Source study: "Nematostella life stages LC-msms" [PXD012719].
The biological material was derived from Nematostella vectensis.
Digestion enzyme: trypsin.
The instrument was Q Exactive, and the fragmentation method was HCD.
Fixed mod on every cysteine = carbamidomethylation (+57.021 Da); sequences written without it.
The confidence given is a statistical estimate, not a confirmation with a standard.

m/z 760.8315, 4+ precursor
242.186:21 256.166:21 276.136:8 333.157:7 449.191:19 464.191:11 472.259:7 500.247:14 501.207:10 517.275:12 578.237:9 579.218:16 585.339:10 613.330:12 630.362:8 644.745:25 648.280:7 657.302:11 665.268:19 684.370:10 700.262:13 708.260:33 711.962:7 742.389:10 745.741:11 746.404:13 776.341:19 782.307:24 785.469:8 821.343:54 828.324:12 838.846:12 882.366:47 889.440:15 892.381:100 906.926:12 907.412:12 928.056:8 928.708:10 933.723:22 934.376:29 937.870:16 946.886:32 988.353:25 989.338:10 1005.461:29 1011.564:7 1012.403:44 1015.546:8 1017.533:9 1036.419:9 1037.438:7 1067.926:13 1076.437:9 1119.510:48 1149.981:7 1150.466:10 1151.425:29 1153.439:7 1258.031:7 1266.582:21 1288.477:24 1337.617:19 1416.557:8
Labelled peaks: 449.191 [y4]; 578.237 [y5]; 665.268 [y6]; 828.324 [y7]; 988.353 [y8]; 1151.425 [y9]; 1288.477 [y10]; 644.745 [y10^2]; 1416.557 [y11]; 782.307 [y12^2]; 838.846 [y13^2]; 882.366 [y14^2]; 946.886 [y15^2]; 1012.403 [y16^2]; 1076.437 [y17^2]; 1149.981 [y18^2]; 933.723 [y23^3]; 242.186 [b2]; 742.389 [b7]; 1017.533 [b9]; 700.262 [y11-17^2]; 937.870 [y15-18^2]; 1067.926 [y17-17^2]; 648.280 [int(PGMSQF)]
Ranked matches:
  IKPGMSQFQMESLFQHYCYSEGGCR (prob. 90%)
Mass error: -5.5 ppm | Bond coverage: 16 of 24 | Species: Nematostella vectensis | Stretches of unproven order: I1-K2, P3-Q7, G22-R25